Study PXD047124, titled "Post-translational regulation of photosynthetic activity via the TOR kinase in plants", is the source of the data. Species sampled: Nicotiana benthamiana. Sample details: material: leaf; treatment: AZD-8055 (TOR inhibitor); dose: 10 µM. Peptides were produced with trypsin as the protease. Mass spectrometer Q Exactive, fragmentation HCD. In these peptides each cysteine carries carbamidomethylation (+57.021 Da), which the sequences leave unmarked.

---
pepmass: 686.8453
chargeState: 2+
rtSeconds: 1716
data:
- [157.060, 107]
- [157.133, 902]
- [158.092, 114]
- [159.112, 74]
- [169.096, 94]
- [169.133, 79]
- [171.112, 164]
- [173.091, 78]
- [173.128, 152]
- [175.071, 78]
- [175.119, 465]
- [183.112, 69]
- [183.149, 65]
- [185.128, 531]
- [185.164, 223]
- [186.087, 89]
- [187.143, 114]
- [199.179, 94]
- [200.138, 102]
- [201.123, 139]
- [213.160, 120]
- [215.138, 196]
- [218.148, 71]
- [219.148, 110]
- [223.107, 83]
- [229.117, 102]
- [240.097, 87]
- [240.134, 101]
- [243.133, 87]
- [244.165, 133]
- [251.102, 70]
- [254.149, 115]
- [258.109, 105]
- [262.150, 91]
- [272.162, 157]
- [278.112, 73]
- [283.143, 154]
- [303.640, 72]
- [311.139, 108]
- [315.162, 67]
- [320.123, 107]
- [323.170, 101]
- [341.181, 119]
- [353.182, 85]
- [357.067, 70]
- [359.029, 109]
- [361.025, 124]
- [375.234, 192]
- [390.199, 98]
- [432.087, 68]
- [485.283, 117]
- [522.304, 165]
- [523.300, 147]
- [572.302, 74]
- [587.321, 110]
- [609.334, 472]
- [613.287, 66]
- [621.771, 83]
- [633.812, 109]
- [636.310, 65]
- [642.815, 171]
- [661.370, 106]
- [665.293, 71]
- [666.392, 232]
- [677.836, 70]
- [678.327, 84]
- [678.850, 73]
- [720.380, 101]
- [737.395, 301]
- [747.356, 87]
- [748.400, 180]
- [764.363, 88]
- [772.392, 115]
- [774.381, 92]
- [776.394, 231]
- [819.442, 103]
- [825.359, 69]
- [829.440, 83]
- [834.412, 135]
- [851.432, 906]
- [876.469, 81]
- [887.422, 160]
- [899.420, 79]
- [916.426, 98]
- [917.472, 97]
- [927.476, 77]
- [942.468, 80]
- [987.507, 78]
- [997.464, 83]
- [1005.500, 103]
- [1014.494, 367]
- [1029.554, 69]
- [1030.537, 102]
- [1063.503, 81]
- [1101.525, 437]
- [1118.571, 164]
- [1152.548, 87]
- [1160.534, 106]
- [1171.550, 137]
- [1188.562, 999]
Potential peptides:
- ALSSYNQSFSLR: 99%
PTMs: none; Error: -1.6 ppm; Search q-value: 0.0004; Measured neutral mass: 1371.676 Da; Order not shown by the fragments: A1-L2, S10-L11
Identified fragments:
157.060  internal SS-H2O
157.133  a2
158.092  y1-NH3
173.128  internal LS-CO
175.071  internal SS
175.119  y1
183.112  internal LS-H2O
185.128  b2
201.123  internal LS
223.107  internal SY-CO
244.165  a3
251.102  internal SY
254.149  b3-H2O
272.162  b3
278.112  internal YN
341.181  b4-H2O
375.234  y3
522.304  y4
609.334  y5
636.310  b6
642.815  y11-NH3++
677.836  precursor-H2O++
678.327  precursor-NH3++
720.380  y6-NH3
737.395  y6
764.363  b7
834.412  y7-NH3
851.432  y7
997.464  y8-NH3
1014.494  y8
1101.525  y9
1171.550  y10-NH3
1188.562  y10